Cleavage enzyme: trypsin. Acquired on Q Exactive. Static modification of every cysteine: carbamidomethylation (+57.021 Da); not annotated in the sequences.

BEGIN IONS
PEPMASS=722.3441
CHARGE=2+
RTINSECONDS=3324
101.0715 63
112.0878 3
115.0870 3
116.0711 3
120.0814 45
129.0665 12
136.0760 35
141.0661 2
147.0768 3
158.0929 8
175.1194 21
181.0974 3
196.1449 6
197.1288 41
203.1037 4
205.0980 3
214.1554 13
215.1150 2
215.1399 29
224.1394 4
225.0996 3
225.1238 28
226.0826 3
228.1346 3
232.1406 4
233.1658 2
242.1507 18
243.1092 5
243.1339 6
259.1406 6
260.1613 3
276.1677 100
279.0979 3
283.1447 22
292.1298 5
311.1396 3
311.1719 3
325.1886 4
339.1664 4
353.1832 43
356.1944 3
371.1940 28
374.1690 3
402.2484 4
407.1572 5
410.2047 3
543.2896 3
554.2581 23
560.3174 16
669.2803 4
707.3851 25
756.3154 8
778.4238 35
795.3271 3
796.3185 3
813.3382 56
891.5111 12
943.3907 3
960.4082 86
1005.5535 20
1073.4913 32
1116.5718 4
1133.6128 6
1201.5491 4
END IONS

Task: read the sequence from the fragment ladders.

The precursor is at m/z 722.3441, its charge is 2+, and its neutral mass is 1442.674 Da.

From a start of water plus a proton (19.018), the y ions read from the C-terminal end:
y1 175.1194: +156.1016 = R
y2 276.1677: +101.0483 = T
y4 554.2581: +278.0904 = possibly D + Y, or F + M, or M + M(+15.99)
y5 669.2803: +115.0222 = D
y6 756.3154: +87.0351 = S
y7 813.3382: +57.0228 = G
y8 960.4082: +147.0700 = F
y9 1073.4913: +113.0831 = L/I
y10 1201.5491: +128.0578 = Q
Delta (MH+ - last y): 242.13 = possibly E + L/I, or K + N

b ions, from the N-terminus, starting at a proton (1.007):
b2 243.1339: +242.1266 = possibly E + L/I, or K + N
b3 371.1940: +128.0601 = Q

That gives {242.1266}QLFGSD{278.0904}TR; these steps do not settle the rest. L = Leu or Ile.

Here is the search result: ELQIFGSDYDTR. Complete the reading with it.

EL weighs 242.127, for the gap of 242.1266.
YD weighs 278.090, for the gap of 278.0904.
The whole peptide comes to 1442.668 Da, against 1442.674 measured.

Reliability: very strong
Interpreted peaks:
imm(Q): 101.07
imm(R-NH3): 112.09
imm(F): 120.08
imm(Y): 136.08
y1-NH3: 158.09
y1: 175.12
int FG: 205.10
int LQ-CO: 214.16
a2: 215.14
b2-H2O: 225.12
int LQ: 242.15
b2: 243.13
y2-NH3: 259.14
y2: 276.17
int DY: 279.10
int FGS: 292.13
b3-H2O: 353.18
b3: 371.19
y3-NH3: 374.17
int FGSD: 407.16
y4: 554.26
y5: 669.28
y6: 756.32
y7-H2O: 795.33
y7-NH3: 796.32
y7: 813.34
y8: 960.41
y9: 1073.49
y10: 1201.55
Probable second peptide in the scan: FYQNLAFGTGGLR, 2+, precursor 722.37. Ions: b2 311.14, y4 402.25, y6 560.32, y7 707.39, y8 778.42, y9 891.51, y10 1005.55, y11 1133.61